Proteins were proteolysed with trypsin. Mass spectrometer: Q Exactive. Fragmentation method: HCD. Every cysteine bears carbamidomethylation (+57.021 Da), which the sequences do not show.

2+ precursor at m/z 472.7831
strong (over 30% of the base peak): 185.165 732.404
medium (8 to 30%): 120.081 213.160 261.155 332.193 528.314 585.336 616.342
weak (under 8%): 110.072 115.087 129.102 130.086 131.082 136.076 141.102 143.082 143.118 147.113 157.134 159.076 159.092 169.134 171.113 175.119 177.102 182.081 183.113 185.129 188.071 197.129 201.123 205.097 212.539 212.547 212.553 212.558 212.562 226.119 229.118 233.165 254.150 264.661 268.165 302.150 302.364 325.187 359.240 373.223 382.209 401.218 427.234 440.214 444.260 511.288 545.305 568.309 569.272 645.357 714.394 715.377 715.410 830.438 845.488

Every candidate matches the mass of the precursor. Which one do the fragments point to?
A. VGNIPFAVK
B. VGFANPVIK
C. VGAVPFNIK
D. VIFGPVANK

Answer: D

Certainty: 0.99
Annotation: y(1) (147.113), y(2) (261.155), y(3) (332.193), y(5) (528.314), y(5)++ (264.661), y(6) (585.336), y(7) (732.404), y(8) (845.488), b(2) (213.160), y(1)-H2O (129.102), y(1)-NH3 (130.086), y(5)-NH3 (511.288), y(6)-NH3 (568.309), y(7)-NH3 (715.377), a(2) (185.165), VA-CO internal (143.118), PV-CO internal (169.134), VA internal (171.113), FG-CO internal (177.102), PV internal (197.129), FG internal (205.097), GPV internal (254.150), PVA internal (268.165), FGP internal (302.150), GPVA internal (325.187), PVAN internal (382.209), FGPV internal (401.218), immonium F (120.081)